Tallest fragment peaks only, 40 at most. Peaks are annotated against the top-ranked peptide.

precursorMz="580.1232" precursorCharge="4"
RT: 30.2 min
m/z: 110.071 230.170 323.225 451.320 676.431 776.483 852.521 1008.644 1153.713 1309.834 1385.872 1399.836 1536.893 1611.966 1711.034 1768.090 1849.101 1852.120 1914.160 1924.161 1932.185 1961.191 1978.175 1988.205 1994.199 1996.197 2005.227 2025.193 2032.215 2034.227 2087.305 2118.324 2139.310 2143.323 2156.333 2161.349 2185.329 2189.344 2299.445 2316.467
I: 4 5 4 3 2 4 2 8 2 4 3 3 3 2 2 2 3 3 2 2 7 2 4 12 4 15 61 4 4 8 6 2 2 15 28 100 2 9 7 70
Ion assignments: 451.320 y1 | 776.483 y4 | 1309.834 y6 | 1008.644 b3 | 1768.090 b7
Plausible peptides:
#1 (+304.21)-RK(+304.21)DTK(+304.21)PEVK(+304.21), 90%
Theoretical neutral mass: 2316.4635 Da
Precursor error: +0.1 ppm
Share of listed intensity explained: 5%
Backbone bonds with an ion: 4 of 8
Residues whose order the peaks leave open: R1-D3, T4-K5, P6-E7

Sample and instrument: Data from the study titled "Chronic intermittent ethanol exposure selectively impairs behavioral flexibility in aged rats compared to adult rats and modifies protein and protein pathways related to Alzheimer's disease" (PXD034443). Sample origin: Rattus norvegicus. Recorded for this sample: material: hippocampus; time: young adult (8 weeks old at start); tmt mix: ethanol gavage and water gavage rats; fraction: 16. enzyme=trypsin. The instrument in this experiment was Q Exactive HF.